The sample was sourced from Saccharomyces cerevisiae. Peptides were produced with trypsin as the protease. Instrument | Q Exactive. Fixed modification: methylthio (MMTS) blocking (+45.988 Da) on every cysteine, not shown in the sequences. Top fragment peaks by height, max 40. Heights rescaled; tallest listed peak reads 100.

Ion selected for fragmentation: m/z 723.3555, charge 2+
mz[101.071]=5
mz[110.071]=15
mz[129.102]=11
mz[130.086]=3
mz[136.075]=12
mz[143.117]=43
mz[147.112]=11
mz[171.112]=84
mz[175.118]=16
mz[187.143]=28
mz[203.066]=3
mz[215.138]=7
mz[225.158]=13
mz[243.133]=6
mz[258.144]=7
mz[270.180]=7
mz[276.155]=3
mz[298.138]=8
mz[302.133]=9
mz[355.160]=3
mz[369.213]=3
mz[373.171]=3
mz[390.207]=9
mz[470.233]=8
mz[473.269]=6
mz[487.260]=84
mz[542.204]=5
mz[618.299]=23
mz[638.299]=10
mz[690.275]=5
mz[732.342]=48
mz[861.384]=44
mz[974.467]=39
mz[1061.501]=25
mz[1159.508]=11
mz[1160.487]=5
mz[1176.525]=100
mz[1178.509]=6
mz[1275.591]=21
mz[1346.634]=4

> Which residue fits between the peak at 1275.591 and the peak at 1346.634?
The spacing comes out at 71.043. That corresponds to alanine (A), residue mass 71.037.

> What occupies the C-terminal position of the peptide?
Arginine, R.

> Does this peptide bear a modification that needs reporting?
Yes; deamidation on N4.

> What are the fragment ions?
y1 175.12 | y3 390.21 | y4 487.26 | y5 618.30 | y6 732.34 | y7 861.38 | y8 974.47 | y9 1061.50 | y10 1176.53 | y11 1275.59 | y11^2 638.30 | y12 1346.63 | b2 171.11 | b3 270.18 | y4-NH3 470.23 | y10-NH3 1159.51 | a2 143.12 | N[+0.9840]S internal 203.07 | LE-CO internal 215.14 | LE internal 243.13 | VN[+0.9840]S internal 302.13 | AVN[+0.9840]S internal 373.17 | imm. Q 101.07

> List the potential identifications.
1. VAVN[+0.9840]SLENMPSQR 0.99

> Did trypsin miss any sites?
No.